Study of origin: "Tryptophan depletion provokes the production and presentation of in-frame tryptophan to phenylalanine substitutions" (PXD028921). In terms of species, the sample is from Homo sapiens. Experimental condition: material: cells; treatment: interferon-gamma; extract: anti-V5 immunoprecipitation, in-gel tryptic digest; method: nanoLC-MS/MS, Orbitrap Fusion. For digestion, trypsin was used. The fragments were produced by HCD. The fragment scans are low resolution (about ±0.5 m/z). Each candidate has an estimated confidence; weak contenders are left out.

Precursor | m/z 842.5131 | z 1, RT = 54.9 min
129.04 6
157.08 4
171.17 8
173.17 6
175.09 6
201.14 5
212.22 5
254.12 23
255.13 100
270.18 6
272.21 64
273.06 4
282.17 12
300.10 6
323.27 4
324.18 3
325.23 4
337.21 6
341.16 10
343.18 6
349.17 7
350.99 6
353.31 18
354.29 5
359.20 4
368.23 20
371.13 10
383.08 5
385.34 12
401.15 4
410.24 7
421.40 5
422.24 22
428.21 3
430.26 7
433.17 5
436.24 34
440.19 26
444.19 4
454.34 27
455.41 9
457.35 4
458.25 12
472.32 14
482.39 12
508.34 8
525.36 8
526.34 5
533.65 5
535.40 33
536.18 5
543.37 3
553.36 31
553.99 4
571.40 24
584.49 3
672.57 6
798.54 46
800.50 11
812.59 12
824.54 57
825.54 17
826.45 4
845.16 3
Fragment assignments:
* 385.34 = y3 +LPR
* 472.32 = y4 +S
* 371.13 = b4
* 458.25 = b5 +S
* 254.12 = y2-H2O
* 368.23 = y3-NH3
* 454.34 = y4-H2O
* 353.31 = b4-H2O
* 440.19 = b5-H2O
* 553.36 = b6-H2O
* 255.13 = y2-NH3 or b3-NH3
* 272.21 = y2 or b3
* 571.40 = b6 or y5
* 824.54 = parent-H2O
* 354.29 = b4-H2O M+1
* 455.41 = y4-H2O M+1
Peptide: VATVSLPR
Estimated probability: 98%
Chemical formula: C37H67N11O11
Precursor error: +4.4 ppm
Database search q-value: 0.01
Protein match: Trypsin (P00761)
Species: Sus scrofa
Precursor neutral mass: 841.506 Da
Order taken from the database: V1-V4, L6-R8